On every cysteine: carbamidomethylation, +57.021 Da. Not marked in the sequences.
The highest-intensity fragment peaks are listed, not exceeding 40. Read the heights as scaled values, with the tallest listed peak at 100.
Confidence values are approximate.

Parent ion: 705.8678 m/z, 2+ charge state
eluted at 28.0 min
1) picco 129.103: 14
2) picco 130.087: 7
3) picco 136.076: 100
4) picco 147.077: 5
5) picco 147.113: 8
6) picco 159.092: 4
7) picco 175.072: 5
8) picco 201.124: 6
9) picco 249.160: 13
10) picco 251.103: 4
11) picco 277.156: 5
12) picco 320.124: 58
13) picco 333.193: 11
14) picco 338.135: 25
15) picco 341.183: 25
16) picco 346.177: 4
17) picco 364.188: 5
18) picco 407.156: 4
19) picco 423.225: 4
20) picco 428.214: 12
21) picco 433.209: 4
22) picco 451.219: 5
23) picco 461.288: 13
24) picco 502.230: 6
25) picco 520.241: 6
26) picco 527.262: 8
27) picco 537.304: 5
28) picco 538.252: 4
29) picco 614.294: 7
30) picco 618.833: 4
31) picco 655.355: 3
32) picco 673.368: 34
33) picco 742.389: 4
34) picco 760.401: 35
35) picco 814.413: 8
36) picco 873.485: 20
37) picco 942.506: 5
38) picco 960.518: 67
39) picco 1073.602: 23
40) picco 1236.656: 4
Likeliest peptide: SSYLSLSPDKWK
Probability: 99%
Precursor error: +1.4 ppm
Cleavages seen: 9 of 11
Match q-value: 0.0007
Residues whose order the peaks leave open: P8-D9
Ions assigned:
147.113 y1+ +K
333.193 y2+ +W
461.288 y3+ +K
673.368 y5+ +PD
760.401 y6+ +S
873.485 y7+ +L
960.518 y8+ +S
1073.602 y9+ +L
537.304 y9++
1236.656 y10+ +Y
618.833 y10++
175.072 b2+ +SS
338.135 b3+ +Y
451.219 b4+ +L
538.252 b5+ +S
129.103 y1-H2O+
130.087 y1-NH3+
655.355 y5-H2O+
742.389 y6-H2O+
942.506 y8-H2O+
320.124 b3-H2O+
433.209 b4-H2O+
520.241 b5-H2O+
147.077 a2+
423.225 a4+
201.124 int(LS)
249.160 int(YL-CO)
251.103 int(SY)
277.156 int(YL)
341.183 int(PDK)
346.177 int(SYL-H2O)
364.188 int(SYL)
428.214 int(SPDK)
527.262 int(PDKW)
136.076 immonium Y
159.092 immonium W

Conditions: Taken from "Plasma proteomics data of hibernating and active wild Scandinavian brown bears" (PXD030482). The origin of the sample is Ursus arctos arctos. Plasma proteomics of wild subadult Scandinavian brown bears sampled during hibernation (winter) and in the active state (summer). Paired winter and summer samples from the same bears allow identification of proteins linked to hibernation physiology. Sample details: material: blood plasma (EDTA); extract: 50K MWCO filter permeate. Proteins were cut into peptides with trypsin. The mass spectrometer used was Q Exactive HF, with HCD as the fragmentation method.